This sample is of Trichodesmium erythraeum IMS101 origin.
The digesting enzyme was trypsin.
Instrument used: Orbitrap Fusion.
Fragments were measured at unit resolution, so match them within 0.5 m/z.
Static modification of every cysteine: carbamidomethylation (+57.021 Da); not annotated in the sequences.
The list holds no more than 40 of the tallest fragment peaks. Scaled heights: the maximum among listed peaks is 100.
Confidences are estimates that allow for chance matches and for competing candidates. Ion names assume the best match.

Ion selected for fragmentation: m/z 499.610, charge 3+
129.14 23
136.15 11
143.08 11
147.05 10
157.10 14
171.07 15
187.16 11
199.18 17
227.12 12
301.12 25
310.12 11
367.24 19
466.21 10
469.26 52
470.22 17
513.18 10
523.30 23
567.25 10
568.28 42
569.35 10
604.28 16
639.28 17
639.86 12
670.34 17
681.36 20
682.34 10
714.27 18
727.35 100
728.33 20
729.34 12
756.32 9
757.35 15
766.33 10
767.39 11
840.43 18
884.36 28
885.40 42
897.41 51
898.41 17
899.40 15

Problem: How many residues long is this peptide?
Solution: Length: 15 residues.

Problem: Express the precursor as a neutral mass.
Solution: Neutral mass: 1495.808 Da; formula: (m/z − 1.00728) × 3.

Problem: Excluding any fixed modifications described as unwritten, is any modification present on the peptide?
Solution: Yes, as follows: oxidation on M3.

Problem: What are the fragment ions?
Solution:
- y5, 469.26
- y6, 568.28
- y3, 301.12
- y1-18, 129.14
- y7, 681.36
- y5 isotope, 470.22
- y12^2+, 604.28
- y2-17, 227.12
- b2, 143.08
- y1, 147.05
- y7 isotope, 682.34
- y6 isotope, 569.35

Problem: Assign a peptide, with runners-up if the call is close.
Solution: AAM[Oxidation]NEGLLIVPAGPK
Posterior probability: 99%
Competing matches: n/a

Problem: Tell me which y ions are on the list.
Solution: y1, y3, y5, y6, y7 and y12.